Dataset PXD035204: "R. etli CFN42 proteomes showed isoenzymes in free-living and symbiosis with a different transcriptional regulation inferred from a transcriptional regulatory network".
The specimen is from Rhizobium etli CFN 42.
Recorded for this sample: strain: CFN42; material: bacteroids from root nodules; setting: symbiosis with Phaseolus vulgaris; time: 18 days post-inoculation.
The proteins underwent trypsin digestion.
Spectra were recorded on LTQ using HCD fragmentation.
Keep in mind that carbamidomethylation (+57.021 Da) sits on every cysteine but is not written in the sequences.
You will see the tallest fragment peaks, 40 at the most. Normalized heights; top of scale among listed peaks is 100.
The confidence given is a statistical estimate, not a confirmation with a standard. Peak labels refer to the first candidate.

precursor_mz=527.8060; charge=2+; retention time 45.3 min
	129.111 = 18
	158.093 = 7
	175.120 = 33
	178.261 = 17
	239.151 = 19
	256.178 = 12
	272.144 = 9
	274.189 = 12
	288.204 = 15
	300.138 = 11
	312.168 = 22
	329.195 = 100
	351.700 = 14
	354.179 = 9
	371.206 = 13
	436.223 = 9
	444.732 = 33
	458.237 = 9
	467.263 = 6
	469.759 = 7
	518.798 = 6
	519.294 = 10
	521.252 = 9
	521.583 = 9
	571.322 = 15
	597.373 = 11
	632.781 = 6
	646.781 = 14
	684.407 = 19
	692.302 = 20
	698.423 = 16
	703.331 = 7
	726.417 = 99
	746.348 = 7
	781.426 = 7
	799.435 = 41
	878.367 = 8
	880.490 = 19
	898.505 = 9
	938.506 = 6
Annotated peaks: 175.120: y1; 329.195: y3; 458.237: y4; 571.322: y5; 684.407: y6; 799.435: y7; 256.178: b2; 371.206: b3; 597.373: b5; 726.417: b6; 880.490: b8; 158.093: y1-NH3; 312.168: y3-NH3; 781.426: y7-H2O; 938.506: y8-NH3; 469.759: y8-NH3(2+); 239.151: b2-NH3; 354.179: b3-NH3; 467.263: b4-NH3; 698.423: a6; 518.798: parent-H2O(2+); 519.294: parent-NH3(2+)
First choice: VRDIIEPGR
Confidence in the match: 99%
Modifications: none
Matched intensity: 68%
Organism: Rhizobium etli
Measured neutral mass: 1053.597 Da
Stretches of unproven order: V1-R2, P7-G8